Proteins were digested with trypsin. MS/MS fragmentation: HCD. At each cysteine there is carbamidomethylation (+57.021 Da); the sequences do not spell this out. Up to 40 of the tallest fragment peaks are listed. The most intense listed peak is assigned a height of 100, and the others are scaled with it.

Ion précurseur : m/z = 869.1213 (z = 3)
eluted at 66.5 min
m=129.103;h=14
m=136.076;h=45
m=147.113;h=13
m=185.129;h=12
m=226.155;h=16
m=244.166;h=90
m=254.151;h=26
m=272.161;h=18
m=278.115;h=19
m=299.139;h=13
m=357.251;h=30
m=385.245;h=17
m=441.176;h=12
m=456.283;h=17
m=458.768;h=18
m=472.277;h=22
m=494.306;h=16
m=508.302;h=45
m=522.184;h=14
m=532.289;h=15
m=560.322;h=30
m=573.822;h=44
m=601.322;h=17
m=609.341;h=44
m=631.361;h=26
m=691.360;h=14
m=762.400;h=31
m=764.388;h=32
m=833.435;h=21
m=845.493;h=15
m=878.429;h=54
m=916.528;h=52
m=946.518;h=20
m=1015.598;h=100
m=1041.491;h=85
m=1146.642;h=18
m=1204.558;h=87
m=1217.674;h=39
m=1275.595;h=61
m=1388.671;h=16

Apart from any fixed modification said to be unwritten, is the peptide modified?
No, none to report.

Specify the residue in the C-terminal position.
K, that is, lysine.

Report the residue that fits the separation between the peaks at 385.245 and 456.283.
The gap amounts to 71.038; the matching residue is alanine (A) at residue mass 71.037.

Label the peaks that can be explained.
y(1)-H2O+ (129.103), Imm-Y (136.076), y(1)+ (147.113), internal LA (185.129), y(2)-H2O+ (226.155), y(2)+ (244.166), b(3)-H2O+ (254.151), b(3)+ (272.161), internal YN (278.115), y(3)+ (357.251), b(4)+ (385.245), internal YYN (441.176), b(5)+ (456.283), b(10)++ (458.768), y(4)+ (472.277), b(11)++ (508.302), internal NYED (522.184), b(12)++ (573.822), y(5)+ (601.322), b(13)++ (609.341), y(6)+ (764.388), b(9)+ (845.493), y(7)+ (878.429), b(10)+ (916.528), b(11)+ (1015.598), y(8)+ (1041.491), b(12)+ (1146.642), y(9)+ (1204.558), b(13)+ (1217.674), y(10)+ (1275.595), y(11)+ (1388.671)

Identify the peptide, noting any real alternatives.
ASLLAGKGFAVMALAYYNYEDLPK
Probability: 99%

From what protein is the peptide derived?
Acyl-coenzyme A thioesterase 1 (ACOT1, Q86TX2), residues 175 to 198; it is shared, with other genes numbering 1.

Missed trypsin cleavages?
The count is 1, after K7.

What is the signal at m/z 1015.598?
m/z 1015.598 represents b(11)+, namely the first 11 residues (ASLLAGKGFAV), charge 1+.